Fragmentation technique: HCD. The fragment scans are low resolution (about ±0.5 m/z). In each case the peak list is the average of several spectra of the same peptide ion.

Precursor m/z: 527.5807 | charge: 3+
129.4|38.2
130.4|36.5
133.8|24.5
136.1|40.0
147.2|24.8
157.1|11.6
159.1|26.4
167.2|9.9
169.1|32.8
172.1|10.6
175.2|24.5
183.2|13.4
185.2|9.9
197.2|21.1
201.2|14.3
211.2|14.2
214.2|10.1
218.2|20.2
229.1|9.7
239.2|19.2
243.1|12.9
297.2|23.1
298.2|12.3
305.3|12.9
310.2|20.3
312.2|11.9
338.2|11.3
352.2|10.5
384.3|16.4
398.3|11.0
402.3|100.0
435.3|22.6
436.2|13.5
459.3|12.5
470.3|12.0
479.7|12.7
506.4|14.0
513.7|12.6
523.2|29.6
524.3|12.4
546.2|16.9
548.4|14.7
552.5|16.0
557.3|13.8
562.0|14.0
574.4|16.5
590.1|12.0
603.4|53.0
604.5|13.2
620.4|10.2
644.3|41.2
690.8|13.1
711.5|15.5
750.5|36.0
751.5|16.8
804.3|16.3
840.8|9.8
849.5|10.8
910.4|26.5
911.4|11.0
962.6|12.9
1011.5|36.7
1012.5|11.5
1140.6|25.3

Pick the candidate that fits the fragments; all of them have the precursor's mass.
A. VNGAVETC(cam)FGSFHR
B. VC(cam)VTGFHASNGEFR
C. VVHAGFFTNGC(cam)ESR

Which one? A, VNGAVETC(cam)FGSFHR.

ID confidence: 99%
Marked peaks: 603.4 -> y5; 1011.5 -> y8; 750.5 -> y6; 910.4 -> y7; 1140.6 -> y9; 175.2 -> y1; 197.2 -> b2-NH3; 546.2 -> y4; 751.5 -> y6 iso1; 562.0 -> b11++ or y9-H2O++; 506.4 -> y8++; 604.5 -> y5 iso1; 243.1 -> a3; 459.3 -> y3; 312.2 -> y2; 1012.5 -> y8 iso1; 911.4 -> y7 iso1; 620.4 -> y10++; 214.2 -> b2